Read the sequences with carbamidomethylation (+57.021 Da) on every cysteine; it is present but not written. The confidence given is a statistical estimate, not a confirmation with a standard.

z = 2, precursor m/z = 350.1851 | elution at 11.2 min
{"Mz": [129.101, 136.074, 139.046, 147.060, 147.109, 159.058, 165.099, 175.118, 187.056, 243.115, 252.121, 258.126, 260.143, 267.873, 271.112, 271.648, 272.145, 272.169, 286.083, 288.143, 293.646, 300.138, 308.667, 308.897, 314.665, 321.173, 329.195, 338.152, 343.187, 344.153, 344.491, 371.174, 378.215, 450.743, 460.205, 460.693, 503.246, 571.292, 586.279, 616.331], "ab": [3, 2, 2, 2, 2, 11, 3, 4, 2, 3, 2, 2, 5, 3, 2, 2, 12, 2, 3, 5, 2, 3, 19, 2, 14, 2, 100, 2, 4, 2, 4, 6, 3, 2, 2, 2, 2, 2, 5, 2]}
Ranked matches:
* MAAPGPR (tentative)
Neutral mass: 698.356 Da
Peaks accounted for: 175.118 [y_1], 272.169 [y_2], 329.195 [y_3], 371.174 [b_4]

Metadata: Enzymatic digestion was performed using trypsin. Spectra were acquired by HCD fragmentation.